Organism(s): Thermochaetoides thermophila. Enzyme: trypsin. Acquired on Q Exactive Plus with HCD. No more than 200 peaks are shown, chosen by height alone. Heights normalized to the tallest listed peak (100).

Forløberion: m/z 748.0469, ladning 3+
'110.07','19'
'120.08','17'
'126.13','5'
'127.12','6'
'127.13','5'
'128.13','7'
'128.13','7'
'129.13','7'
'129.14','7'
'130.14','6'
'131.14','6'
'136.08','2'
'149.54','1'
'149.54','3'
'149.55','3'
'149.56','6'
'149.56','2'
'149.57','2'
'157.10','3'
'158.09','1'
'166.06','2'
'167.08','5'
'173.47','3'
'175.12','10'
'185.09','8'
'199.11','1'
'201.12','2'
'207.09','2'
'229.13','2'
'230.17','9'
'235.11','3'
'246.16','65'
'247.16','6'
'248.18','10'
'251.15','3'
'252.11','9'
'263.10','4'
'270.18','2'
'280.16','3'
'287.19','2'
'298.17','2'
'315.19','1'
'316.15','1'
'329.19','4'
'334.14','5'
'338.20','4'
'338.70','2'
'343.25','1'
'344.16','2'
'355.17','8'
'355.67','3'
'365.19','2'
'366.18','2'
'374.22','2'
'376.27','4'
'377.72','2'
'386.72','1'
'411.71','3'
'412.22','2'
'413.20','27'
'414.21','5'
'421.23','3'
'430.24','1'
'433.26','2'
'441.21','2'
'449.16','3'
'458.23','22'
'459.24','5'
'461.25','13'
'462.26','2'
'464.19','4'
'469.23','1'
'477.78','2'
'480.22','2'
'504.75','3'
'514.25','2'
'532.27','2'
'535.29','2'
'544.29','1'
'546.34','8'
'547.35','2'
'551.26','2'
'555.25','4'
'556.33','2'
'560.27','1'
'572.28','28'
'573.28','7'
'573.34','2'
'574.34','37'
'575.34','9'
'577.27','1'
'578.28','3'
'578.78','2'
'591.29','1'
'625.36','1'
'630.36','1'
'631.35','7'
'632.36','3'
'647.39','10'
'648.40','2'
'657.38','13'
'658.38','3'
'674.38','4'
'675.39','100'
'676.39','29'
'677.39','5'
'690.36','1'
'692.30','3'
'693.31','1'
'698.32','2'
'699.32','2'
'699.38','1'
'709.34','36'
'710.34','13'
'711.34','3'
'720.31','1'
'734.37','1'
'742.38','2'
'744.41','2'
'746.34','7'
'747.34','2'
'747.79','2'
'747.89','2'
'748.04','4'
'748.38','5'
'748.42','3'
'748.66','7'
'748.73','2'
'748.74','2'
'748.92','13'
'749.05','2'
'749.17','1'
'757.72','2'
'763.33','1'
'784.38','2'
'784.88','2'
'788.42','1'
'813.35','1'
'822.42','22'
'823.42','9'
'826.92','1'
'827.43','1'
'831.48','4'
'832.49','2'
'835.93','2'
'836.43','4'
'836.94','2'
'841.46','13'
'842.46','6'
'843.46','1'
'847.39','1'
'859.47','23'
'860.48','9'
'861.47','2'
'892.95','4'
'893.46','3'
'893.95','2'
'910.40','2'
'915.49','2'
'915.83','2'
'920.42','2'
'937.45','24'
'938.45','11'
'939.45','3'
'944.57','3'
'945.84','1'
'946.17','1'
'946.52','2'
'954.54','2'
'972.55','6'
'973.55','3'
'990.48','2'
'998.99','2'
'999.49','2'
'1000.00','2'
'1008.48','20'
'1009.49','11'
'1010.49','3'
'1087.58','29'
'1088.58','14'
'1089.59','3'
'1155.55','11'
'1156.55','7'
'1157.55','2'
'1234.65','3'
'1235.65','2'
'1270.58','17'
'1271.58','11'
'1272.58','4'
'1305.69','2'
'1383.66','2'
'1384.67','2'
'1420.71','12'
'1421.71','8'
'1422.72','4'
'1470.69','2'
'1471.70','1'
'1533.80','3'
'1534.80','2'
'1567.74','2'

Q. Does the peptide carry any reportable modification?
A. Yes. Modification list: a TMT 6/10/11-plex tag on the N-terminus.

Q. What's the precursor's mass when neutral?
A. Neutral mass = 3 × (m/z − 1.00728) = 2241.119 Da.

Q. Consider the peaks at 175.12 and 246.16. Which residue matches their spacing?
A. Gap of 71.04 observed, consistent with residue mass 71.04 for alanine (A).

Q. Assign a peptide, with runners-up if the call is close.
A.
1) (+229.16)-GSSLTPSIDFADIHNPDAR | 0.99

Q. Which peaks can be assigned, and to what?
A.
immonium H: 110.07
immonium F: 120.08
reporter ion: 126.13
reporter ion: 127.12
reporter ion: 127.13
reporter ion: 128.13
reporter ion: 128.13
reporter ion: 129.13
reporter ion: 129.14
reporter ion: 130.14
reporter ion: 131.14
internal PS-CO: 157.10
y1-NH3: 158.09
internal PS-H2O: 167.08
y1: 175.12
internal PS: 185.09
internal TP: 199.11
internal SL: 201.12
y2-NH3: 229.13
cleaved tag: 230.17
internal DF-CO: 235.11
y2: 246.16
y2 isotope: 247.16
internal IH: 251.15
internal HN: 252.11
internal DF: 263.10
internal PSI-H2O: 280.16
b1: 287.19
internal PSI: 298.17
internal SID: 316.15
internal DFA: 334.14
y3-NH3: 344.16
y6^2+: 355.17
y6^2+ isotope: 355.67
internal IHN: 365.19
internal DIH: 366.18
b2: 374.22
y7^2+: 411.71
internal PSID: 413.20
internal PSID isotope: 414.21
a3: 433.26
y4-NH3: 441.21
internal DFAD: 449.16
y4: 458.23
y4 isotope: 459.24
b3: 461.25
b3 isotope: 462.26
internal HNPD: 464.19
y8^2+: 469.23
internal DIHN: 480.22
y9^2+: 504.75
a4: 546.34
a4 isotope: 547.35
y5-NH3: 555.25
b4-H2O: 556.33
internal PSIDF: 560.27
y5: 572.28
y5 isotope: 573.28
b4: 574.34
b4 isotope: 575.34
y10^2+: 578.28
y10^2+ isotope: 578.78
a5: 647.39
a5 isotope: 648.40
b5-H2O: 657.38
b5-H2O isotope: 658.38
b5: 675.39
b5 isotope: 676.39
b5 2nd isotope: 677.39
y6-NH3: 692.30
y6-NH3 isotope: 693.31
y6: 709.34
y6 isotope: 710.34
y6 2nd isotope: 711.34
y14^2+: 784.38
y14^2+ isotope: 784.88
y7: 822.42
y7 isotope: 823.42
b14-H2O^2+: 826.92
b14-H2O^2+ isotope: 827.43
a7: 831.48
a7 isotope: 832.49
b14^2+: 835.93
b14^2+ isotope: 836.43
b14^2+ 2nd isotope: 836.94
b7-H2O: 841.46
b7-H2O isotope: 842.46
b7-H2O 2nd isotope: 843.46
b7: 859.47
b7 isotope: 860.48
b7 2nd isotope: 861.47
b15^2+: 892.95
b15^2+ isotope: 893.46
b15^2+ 2nd isotope: 893.95
y8-NH3: 920.42
y8: 937.45
y8 isotope: 938.45
y8 2nd isotope: 939.45
b8-H2O: 954.54
b8: 972.55
b8 isotope: 973.55
b17^2+: 998.99
b17^2+ isotope: 999.49
b17^2+ 2nd isotope: 1000.00
y9: 1008.48
y9 isotope: 1009.49
y9 2nd isotope: 1010.49
b9: 1087.58
b9 isotope: 1088.58
b9 2nd isotope: 1089.59
y10: 1155.55
y10 isotope: 1156.55
y10 2nd isotope: 1157.55
b10: 1234.65
b10 isotope: 1235.65
y11: 1270.58
y11 isotope: 1271.58
y11 2nd isotope: 1272.58
b11: 1305.69
y12: 1383.66
y12 isotope: 1384.67
b12: 1420.71
b12 isotope: 1421.71
b12 2nd isotope: 1422.72
y13: 1470.69
y13 isotope: 1471.70
b13: 1533.80
b13 isotope: 1534.80
y14: 1567.74

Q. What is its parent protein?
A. Uncharacterized protein (CTHT_0020530, G0S3C6, Chaetomium thermophilum), residues 353 to 371.